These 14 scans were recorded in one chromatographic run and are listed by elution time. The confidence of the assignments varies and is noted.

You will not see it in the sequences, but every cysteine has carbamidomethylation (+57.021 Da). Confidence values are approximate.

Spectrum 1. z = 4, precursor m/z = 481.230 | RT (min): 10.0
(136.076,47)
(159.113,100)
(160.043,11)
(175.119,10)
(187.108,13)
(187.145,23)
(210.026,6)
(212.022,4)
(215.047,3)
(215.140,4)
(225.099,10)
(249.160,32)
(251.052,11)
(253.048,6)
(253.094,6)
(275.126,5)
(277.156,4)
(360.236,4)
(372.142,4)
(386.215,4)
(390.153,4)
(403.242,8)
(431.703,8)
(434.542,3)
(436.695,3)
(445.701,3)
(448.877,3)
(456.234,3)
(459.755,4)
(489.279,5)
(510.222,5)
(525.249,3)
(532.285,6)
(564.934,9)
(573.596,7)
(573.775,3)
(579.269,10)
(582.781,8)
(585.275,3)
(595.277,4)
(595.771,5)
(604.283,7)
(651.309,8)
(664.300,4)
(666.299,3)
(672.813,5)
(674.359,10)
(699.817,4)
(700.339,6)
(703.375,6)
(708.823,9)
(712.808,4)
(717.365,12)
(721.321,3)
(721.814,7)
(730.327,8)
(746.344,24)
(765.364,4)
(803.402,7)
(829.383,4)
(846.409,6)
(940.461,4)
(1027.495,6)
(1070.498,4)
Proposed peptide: none found

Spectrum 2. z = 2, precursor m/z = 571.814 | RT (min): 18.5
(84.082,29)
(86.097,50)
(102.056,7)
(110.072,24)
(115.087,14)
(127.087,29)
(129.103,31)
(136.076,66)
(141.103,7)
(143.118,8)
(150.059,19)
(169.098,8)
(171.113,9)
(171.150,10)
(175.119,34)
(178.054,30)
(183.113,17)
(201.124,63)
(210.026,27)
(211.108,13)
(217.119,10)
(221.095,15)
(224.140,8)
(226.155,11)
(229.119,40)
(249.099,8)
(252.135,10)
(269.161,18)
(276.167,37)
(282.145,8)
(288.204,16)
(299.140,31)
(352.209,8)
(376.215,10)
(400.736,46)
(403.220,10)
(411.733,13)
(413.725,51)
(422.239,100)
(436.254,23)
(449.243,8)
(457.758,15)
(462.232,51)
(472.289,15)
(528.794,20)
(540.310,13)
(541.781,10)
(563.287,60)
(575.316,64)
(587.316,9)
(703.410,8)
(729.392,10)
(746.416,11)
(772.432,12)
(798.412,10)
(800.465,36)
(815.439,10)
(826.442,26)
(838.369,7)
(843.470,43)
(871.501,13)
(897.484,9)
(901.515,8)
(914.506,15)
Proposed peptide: EVAPK[Carbamyl]IGETR
Confidence: 90%
Not ruled out: none found
Annotation:
86.097: L/I immonium
102.056: a1
141.103: int(AP-CO)
143.118: int(VA-CO)
169.098: int(AP)
171.113: int(VA)
175.119: y1
201.124: a2
211.108: b2-H2O
229.119: b2
269.161: int(PK[Carbamyl])
276.167: y2
282.145: b3-H2O
413.725: y7-NH3^2+
422.239: y7^2+
449.243: y8-NH3^2+
457.758: y8^2+
462.232: y4
575.316: y5
729.392: y6-NH3
746.416: y6
826.442: y7-NH3
843.470: y7
897.484: y8-NH3
914.506: y8

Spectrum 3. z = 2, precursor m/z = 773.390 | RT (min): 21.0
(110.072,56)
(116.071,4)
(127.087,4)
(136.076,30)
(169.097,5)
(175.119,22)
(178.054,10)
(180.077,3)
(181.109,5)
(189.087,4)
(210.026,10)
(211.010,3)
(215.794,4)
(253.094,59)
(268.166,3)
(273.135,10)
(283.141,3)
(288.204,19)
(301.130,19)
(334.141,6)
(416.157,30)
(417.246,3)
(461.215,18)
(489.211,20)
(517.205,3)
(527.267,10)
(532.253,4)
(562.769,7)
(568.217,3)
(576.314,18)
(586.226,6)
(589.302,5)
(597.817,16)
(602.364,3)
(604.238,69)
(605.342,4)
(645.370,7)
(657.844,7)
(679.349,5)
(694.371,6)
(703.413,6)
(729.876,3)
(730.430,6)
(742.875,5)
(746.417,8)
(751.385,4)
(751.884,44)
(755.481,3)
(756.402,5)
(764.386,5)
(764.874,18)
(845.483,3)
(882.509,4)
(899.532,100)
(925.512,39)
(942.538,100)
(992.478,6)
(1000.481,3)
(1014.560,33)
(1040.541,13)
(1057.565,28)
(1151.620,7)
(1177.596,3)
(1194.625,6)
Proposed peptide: STYHDPVTGK[Carbamyl]EIR
Confidence: 85%
Not ruled out: something unlisted (15%)
Annotation:
110.072: H immonium
136.076: Y immonium
175.119: y1
189.087: b2
253.094: int(HD)
273.135: int(YH-CO)
288.204: y2
301.130: int(YH)
334.141: b3-H2O
416.157: int(YHD)
417.246: y3
461.215: a4
489.211: b4
517.205: int(TYHD)
586.226: b5-H2O
589.302: y10-NH3^2+
597.817: y10^2+
604.238: b5
645.370: y5
679.349: y11^2+
729.876: y12^2+
746.417: y6
764.386: precursor-H2O^2+
764.874: precursor-NH3^2+
845.483: y7
925.512: y8-NH3
942.538: y8
1040.541: y9-NH3
1057.565: y9
1177.596: y10-NH3
1194.625: y10

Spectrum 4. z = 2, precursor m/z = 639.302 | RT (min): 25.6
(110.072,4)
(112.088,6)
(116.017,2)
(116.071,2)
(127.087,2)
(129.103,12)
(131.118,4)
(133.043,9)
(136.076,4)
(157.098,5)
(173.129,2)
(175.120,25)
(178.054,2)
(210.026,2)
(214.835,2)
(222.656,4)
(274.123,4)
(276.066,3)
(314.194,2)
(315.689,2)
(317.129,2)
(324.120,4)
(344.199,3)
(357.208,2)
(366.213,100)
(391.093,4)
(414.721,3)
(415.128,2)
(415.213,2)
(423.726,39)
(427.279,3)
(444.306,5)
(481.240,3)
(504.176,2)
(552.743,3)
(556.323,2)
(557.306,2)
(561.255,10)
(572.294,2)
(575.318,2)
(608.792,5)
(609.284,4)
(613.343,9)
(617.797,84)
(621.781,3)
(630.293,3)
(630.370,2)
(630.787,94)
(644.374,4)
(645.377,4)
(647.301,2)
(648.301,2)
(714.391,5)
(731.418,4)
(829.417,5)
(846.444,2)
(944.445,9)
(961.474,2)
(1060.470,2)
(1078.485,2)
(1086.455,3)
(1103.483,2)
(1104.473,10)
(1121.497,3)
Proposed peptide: [Carbamyl]-LCDDTGELRR
Confidence: 85%
Not ruled out: something unlisted (15%)
Annotation:
112.088: R-NH3 immonium
129.103: a1
133.043: C(cam) immonium
157.098: b1
175.120: y1
276.066: int(CD)
314.194: y2-NH3
315.689: y5^2+
317.129: b2
357.208: y6-H2O^2+
366.213: y6^2+
391.093: int(CDD)
414.721: y7-H2O^2+
415.213: y7-NH3^2+
423.726: y7^2+
427.279: y3-NH3
444.306: y3
481.240: y8^2+
552.743: y9-NH3^2+
556.323: y4-NH3
561.255: y9^2+
613.343: y5-NH3
630.293: precursor-H2O^2+
630.370: y5
630.787: precursor-NH3^2+
714.391: y6-NH3
731.418: y6
829.417: y7-NH3
846.444: y7
944.445: y8-NH3
961.474: y8
1086.455: b9-NH3
1103.483: b9
1104.473: y9-NH3
1121.497: y9

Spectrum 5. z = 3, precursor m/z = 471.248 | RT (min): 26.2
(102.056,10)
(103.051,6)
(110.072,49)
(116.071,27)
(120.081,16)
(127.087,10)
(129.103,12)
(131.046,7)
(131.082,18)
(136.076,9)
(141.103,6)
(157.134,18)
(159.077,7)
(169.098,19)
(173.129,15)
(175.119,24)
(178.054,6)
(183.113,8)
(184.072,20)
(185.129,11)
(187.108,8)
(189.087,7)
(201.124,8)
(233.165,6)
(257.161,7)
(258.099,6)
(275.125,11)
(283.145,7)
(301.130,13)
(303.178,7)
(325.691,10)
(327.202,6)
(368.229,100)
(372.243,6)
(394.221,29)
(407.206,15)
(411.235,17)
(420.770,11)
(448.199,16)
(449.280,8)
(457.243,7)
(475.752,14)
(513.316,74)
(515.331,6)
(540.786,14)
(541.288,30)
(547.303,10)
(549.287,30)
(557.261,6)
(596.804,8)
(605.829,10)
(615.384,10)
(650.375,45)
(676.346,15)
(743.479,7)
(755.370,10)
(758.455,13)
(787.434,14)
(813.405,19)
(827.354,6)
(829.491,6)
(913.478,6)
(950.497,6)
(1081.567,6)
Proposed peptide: [Carbamyl]-SAIFYHHPLQR
Confidence: 90%
Not ruled out: none found
Annotation:
103.051: a1
110.072: H immonium
120.081: F immonium
131.046: b1
136.076: Y immonium
175.119: y1
184.072: b2-H2O
257.161: y4^2+
303.178: y2
325.691: y5^2+
394.221: y6^2+
448.199: int(FYH)
475.752: y7^2+
513.316: y4
549.287: y8^2+
605.829: y9^2+
650.375: y5
787.434: y6
950.497: y7

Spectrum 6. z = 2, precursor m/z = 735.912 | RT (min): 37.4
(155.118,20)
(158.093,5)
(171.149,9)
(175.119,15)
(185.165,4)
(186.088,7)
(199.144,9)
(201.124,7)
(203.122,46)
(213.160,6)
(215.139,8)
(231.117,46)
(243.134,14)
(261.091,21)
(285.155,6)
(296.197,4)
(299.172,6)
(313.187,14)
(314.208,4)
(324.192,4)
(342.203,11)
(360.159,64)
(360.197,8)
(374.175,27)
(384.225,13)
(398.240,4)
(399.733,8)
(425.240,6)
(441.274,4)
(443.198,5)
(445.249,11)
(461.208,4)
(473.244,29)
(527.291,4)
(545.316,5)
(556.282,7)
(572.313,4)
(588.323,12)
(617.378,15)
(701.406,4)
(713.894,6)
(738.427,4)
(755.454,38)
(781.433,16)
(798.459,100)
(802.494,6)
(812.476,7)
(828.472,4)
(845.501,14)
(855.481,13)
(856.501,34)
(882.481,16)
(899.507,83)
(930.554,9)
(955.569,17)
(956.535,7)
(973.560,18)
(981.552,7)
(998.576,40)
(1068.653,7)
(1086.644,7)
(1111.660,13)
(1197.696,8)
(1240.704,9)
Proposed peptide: VMELVTPIGK[Carbamyl]GQR
Confidence: 90%
Not ruled out: none found
Annotation:
158.093: y1-NH3
175.119: y1
185.165: int(LV-CO)
186.088: int(GQ)
201.124: int(VT)
203.122: a2
213.160: int(LV)
215.139: int(EL-CO)
231.117: b2
243.134: int(EL)
261.091: int(ME)
296.197: int(LVT-H2O)
314.208: int(LVT)
324.192: int(ELV-H2O)
342.203: int(ELV)
360.159: b3
360.197: y3
374.175: int(MEL)
399.733: y7^2+
445.249: a4
473.244: b4
572.313: b5
588.323: y5
701.406: y6
781.433: y7-NH3
798.459: y7
882.481: y8-NH3
899.507: y8
981.552: y9-NH3
998.576: y9
1111.660: y10
1240.704: y11

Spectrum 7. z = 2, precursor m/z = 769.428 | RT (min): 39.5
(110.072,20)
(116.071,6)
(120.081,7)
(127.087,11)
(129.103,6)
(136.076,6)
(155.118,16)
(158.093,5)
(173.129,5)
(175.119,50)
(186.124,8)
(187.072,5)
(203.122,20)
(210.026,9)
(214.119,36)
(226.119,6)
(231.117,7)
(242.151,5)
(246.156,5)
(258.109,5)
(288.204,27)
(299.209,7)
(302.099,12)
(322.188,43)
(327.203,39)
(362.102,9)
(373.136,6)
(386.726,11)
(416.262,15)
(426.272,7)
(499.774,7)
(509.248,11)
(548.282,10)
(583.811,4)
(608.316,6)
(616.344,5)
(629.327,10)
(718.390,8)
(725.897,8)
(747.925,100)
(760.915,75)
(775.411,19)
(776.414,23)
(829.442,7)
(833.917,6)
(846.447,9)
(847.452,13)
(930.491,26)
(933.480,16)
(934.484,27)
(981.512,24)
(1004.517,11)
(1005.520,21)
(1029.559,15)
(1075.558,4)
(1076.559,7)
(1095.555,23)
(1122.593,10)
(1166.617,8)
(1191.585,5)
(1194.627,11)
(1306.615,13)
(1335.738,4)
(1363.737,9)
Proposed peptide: [Carbamyl]-GLLVNPERAELQR
Confidence: 85%
Not ruled out: something unlisted (15%)
Annotation:
158.093: y1-NH3
175.119: y1
186.124: a2
214.119: b2
299.209: a3
327.203: b3
386.726: y6^2+
416.262: y3
426.272: b4
499.774: y8^2+
548.282: y9-NH3^2+
616.344: y5
760.915: precursor-NH3^2+
981.512: y8-NH3
1095.555: y9-NH3
1122.593: b10
1194.627: y10-NH3
1335.738: a12
1363.737: b12

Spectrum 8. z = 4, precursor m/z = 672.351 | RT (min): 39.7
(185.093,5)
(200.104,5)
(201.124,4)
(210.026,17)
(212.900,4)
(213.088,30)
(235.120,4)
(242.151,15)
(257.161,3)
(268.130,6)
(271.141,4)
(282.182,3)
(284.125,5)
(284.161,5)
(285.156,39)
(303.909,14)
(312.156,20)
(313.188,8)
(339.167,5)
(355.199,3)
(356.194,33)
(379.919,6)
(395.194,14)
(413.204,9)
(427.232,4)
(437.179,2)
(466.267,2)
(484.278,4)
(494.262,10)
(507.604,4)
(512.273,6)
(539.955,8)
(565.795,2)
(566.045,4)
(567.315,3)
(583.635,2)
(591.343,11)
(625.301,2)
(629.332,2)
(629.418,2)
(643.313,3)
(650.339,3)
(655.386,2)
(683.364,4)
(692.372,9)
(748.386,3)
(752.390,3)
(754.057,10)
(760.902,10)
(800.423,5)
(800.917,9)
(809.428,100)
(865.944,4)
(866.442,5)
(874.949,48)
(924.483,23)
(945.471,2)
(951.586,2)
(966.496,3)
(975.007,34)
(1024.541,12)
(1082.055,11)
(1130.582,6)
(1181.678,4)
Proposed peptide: [Carbamyl]-LQAAPDVTVMPHSDTEAVIHTVRR
Confidence: 75%
Not ruled out: something unlisted (25%)
Annotation:
185.093: int(PD-CO)
200.104: int(QA)
201.124: int(VT)
213.088: int(PD)
235.120: int(PH)
257.161: a2
268.130: b2-NH3
271.141: int(QAA)
284.125: int(APD)
285.156: b2
312.156: int(PDV)
339.167: b3-NH3
356.194: b3
413.204: int(PDVT)
427.232: b4
437.179: int(PHSD)
507.604: y13^3+
512.273: int(PDVTV)
539.955: y14^3+
583.635: y15^3+
591.343: y10^2+
643.313: int(PDVTVM)
650.339: y17^3+
683.364: y18^3+
692.372: y12^2+
752.390: y13-NH3^2+
754.057: y20^3+
760.902: y13^2+
800.423: y14-H2O^2+
800.917: y14-NH3^2+
809.428: y14^2+
865.944: y15-H2O^2+
866.442: y15-NH3^2+
874.949: y15^2+
924.483: y16^2+
951.586: y8
966.496: y17-NH3^2+
975.007: y17^2+
1024.541: y18^2+
1082.055: y19^2+
1130.582: y20^2+
1181.678: y10

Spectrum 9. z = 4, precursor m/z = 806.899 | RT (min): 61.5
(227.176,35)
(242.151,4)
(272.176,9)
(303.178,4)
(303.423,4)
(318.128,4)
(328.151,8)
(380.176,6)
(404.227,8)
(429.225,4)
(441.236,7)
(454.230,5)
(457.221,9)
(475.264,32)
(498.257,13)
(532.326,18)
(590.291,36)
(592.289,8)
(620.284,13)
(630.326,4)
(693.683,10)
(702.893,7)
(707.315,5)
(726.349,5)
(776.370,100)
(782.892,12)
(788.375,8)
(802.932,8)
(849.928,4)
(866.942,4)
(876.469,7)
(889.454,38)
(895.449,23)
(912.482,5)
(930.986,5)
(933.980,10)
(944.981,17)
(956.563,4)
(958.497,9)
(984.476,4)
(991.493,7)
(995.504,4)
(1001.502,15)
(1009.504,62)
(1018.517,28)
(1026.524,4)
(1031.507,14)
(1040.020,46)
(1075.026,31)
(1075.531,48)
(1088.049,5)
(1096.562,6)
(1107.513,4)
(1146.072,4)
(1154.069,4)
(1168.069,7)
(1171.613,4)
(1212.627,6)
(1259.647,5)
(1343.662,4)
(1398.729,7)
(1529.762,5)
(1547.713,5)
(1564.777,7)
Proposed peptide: AFTHYSVSVDSTRIPAGVEMWIWDATQR at M+1
Confidence: 99%
Not ruled out: none found
Annotation:
303.178: y2
318.128: int(MW)
380.176: y6-NH3^2+
404.227: y3
429.225: a4
454.230: int(PAGVE)
457.221: b4
475.264: y4
590.291: y5
592.289: a5
620.284: b5
630.326: b18^3+
707.315: b6
726.349: b13^2+
776.370: y6
782.892: b14^2+
788.375: b7-H2O
866.942: b16^2+
889.454: y7
895.449: b17^2+
944.981: b18^2+
1009.504: b19^2+
1075.026: b20^2+
1075.531: y8
1107.513: b10
1168.069: b21^2+
1564.777: b14

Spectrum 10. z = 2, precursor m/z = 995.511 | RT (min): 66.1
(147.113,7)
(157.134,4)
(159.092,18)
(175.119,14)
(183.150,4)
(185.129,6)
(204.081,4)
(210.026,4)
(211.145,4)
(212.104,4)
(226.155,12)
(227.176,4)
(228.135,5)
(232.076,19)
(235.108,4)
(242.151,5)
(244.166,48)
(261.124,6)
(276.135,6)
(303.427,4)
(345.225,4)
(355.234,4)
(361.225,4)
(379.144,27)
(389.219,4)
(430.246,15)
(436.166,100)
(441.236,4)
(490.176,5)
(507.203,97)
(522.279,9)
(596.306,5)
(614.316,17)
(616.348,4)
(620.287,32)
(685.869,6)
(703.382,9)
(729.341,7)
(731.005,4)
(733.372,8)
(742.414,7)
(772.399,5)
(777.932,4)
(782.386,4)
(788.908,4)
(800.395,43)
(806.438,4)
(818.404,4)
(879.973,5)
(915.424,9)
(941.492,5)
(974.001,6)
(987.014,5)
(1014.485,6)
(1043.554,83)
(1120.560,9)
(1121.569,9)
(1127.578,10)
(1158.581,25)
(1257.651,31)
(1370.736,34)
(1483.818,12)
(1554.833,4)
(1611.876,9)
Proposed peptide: [Carbamyl]-GMFGAIIVDPKDSSVWPK
Confidence: 90%
Not ruled out: none found
Annotation:
147.113: y1
157.134: int(AI-CO)
159.092: W immonium
185.129: int(AI)
204.081: a2
226.155: y2-H2O
227.176: int(II)
232.076: b2
242.151: int(GAI)
244.166: y2
276.135: int(FGA)
355.234: int(GAII)
379.144: b3
389.219: int(FGAI)
430.246: y3
436.166: b4
507.203: b5
522.279: y9^2+
614.316: int(PKDSSV)
616.348: y5
620.287: b6
685.869: y12^2+
703.382: y6
733.372: b7
742.414: y13^2+
777.932: y14^2+
800.395: y7-H2O
806.438: y15^2+
818.404: y7
879.973: y16^2+
1043.554: y9
1158.581: y10
1257.651: y11
1370.736: y12
1483.818: y13
1611.876: y15

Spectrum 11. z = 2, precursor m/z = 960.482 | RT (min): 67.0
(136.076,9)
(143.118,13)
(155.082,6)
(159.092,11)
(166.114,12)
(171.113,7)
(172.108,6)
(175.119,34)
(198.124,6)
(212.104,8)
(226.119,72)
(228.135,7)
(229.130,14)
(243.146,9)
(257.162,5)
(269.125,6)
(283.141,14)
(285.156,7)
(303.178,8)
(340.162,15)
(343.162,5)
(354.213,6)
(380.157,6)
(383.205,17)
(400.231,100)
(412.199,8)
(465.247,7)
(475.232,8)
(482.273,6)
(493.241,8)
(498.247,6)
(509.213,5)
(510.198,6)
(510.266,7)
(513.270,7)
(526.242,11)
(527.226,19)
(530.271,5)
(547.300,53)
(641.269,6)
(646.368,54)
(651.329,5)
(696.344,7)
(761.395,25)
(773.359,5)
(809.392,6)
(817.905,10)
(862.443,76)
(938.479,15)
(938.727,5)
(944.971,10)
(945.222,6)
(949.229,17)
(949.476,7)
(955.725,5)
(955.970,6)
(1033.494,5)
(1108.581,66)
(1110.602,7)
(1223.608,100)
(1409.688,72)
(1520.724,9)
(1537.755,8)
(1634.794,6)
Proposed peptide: GIGGPQWDFVTDVFPGAR at M+1
Confidence: 99%
Not ruled out: none found
Annotation:
143.118: a2
155.082: int(GP)
159.092: W immonium
171.113: b2
175.119: y1
198.124: int(PQ-CO)
212.104: int(GGP)
226.119: int(PQ)
228.135: b3
229.130: y2-NH3
257.162: a4
283.141: int(GPQ)
285.156: b4
303.178: y3
340.162: int(GGPQ)
383.205: y4-NH3
400.231: y4
412.199: int(PQW)
482.273: a6
493.241: b6-NH3
510.266: b6
527.226: int(PQWD)
530.271: y5-NH3
547.300: y5
646.368: y6
696.344: b7
761.395: y7
773.359: int(PQWDFV)
809.392: y14-NH3^2+
817.905: y14^2+
862.443: y8
1108.581: y10
1223.608: y11
1409.688: y12
1520.724: y13-NH3
1537.755: y13
1634.794: y14

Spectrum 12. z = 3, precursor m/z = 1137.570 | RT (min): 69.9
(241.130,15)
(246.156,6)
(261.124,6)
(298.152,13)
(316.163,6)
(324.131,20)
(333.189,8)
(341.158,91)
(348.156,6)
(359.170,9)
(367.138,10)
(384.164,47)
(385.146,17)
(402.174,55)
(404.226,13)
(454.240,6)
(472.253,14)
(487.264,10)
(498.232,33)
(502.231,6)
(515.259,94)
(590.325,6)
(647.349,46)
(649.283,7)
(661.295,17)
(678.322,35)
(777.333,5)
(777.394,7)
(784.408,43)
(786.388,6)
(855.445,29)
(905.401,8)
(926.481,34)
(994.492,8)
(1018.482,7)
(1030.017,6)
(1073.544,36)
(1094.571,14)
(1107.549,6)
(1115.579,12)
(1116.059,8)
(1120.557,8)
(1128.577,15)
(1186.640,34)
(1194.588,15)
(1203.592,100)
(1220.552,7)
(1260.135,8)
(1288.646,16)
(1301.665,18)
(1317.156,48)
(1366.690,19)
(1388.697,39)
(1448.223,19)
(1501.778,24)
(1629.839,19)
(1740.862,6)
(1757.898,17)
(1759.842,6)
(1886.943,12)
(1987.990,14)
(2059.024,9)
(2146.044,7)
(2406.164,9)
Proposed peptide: unassigned

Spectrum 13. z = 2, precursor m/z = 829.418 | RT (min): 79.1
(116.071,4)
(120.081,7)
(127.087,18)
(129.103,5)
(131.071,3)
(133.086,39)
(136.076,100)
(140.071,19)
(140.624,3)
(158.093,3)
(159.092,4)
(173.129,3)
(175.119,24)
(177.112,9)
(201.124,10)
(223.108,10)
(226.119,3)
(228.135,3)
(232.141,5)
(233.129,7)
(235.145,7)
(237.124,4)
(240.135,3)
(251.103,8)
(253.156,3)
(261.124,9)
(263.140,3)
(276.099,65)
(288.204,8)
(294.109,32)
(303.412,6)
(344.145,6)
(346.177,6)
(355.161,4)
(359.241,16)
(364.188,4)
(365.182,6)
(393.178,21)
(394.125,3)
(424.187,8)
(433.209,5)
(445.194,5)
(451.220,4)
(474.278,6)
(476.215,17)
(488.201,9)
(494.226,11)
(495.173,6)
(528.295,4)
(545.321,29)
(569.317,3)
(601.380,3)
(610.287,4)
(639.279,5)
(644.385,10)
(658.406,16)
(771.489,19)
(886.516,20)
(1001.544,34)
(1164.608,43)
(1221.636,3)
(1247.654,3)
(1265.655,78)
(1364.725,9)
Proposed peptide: [Carbamyl]-SYVTYDDIIWALR
Confidence: 90%
Not ruled out: none found
Annotation:
136.076: Y immonium
158.093: y1-NH3
159.092: W immonium
173.129: int(VT-CO)
175.119: y1
201.124: int(VT)
235.145: int(YV-CO)
263.140: int(YV)
276.099: b2-H2O
288.204: y2
294.109: b2
344.145: int(DDI)
346.177: int(YVT-H2O)
359.241: y3
364.188: int(YVT)
365.182: a3
393.178: b3
394.125: int(YDD)
476.215: b4-H2O
494.226: b4
495.173: int(TYDD)
528.295: y4-NH3
545.321: y4
639.279: b5-H2O
658.406: y5
771.489: y6
886.516: y7
1001.544: y8
1164.608: y9
1247.654: y10-H2O
1265.655: y10
1364.725: y11

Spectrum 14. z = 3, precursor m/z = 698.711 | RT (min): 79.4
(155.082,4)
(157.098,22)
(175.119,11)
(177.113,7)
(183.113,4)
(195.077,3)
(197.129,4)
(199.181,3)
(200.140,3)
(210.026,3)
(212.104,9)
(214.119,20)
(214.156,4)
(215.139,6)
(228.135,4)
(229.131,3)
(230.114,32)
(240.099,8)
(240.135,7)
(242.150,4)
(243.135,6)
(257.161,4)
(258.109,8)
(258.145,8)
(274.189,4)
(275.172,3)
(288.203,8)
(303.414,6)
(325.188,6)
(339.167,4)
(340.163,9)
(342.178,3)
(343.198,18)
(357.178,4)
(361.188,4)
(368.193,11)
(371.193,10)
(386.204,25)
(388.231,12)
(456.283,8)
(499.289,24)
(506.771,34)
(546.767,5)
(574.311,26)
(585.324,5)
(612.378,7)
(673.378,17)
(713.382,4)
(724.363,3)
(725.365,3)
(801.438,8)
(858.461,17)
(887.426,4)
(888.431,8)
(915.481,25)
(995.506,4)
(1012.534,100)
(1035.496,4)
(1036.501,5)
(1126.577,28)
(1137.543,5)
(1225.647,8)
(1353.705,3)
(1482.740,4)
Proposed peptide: [Carbamyl]-ITQLIEQVNPGGQVWNVR
Confidence: 90%
Not ruled out: none found
Annotation:
155.082: int(PG)
157.098: b1
175.119: y1
200.140: int(QV-CO)
212.104: int(NP)
214.119: int(VN)
214.156: int(QL-CO)
215.139: int(IE-CO)
228.135: int(QV)
230.114: int(TQ)
240.099: int(EQ-H2O)
240.135: b2-H2O
242.150: int(QL)
243.135: int(IE)
257.161: y2-NH3
258.109: int(EQ)
258.145: b2
274.189: y2
325.188: int(TQL-H2O)
339.167: int(EQV-H2O)
340.163: int(PGGQ)
342.178: int(QVN)
343.198: int(TQL)
357.178: int(EQV)
368.193: b3-H2O
371.193: int(IEQ)
386.204: b3
388.231: y3
456.283: int(TQLI)
499.289: b4
506.771: y9^2+
574.311: y4
612.378: b5
673.378: y5
801.438: y6
858.461: y7
915.481: y8
995.506: y9-NH3
1012.534: y9
1126.577: y10
1225.647: y11
1353.705: y12
1482.740: y13

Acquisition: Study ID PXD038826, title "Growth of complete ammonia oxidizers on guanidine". The biological material was derived from Candidatus Nitrospira inopinata. Enzyme used for proteolysis: trypsin. Fragmentation by HCD; spectra measured on Q Exactive HF.